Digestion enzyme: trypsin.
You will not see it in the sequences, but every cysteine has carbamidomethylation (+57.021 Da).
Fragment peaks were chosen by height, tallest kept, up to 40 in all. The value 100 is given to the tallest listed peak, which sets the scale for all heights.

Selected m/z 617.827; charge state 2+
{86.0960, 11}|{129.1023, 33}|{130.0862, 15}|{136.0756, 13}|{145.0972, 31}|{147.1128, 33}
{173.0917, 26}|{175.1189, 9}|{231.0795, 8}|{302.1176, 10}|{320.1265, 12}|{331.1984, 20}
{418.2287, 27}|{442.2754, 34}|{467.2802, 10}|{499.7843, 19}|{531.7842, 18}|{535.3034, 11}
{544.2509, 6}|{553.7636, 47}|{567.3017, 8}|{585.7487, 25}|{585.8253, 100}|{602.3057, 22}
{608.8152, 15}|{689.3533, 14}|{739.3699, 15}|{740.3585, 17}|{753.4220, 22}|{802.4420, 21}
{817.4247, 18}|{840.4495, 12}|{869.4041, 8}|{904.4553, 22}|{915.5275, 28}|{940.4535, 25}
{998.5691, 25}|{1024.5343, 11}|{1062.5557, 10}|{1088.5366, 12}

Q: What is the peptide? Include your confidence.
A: TAM[+15.9949]LIRDSPSK (prob. 0.99)

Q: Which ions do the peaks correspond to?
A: prec-CH4SO++ (585.83); y(1)-H2O (129.10); y(1) (147.11); a(2) (145.10); y(8) (915.53); y(4) (418.23); b(2) (173.09); b(7)-CH4SO (753.42); b(8) (904.46); y(7) (802.44); y(3) (331.20); y(9)-CH4SO++ (499.78); y(9)++ (531.78); b(7) (817.42); prec-H2O++ (608.82); y(1)-NH3 (130.09); y(6) (689.35); b(3) (320.13); b(10) (1088.54); b(10)-CH4SO (1024.53); imm(L/I) (86.10); y(10)-CH4SO++ (535.30); b(3)-H2O (302.12); y(9) (1062.56); y(10)++ (567.30)

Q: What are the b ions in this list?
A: b2, b3, b7, b8 and b10.

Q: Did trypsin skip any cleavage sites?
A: The count is 1, after R6.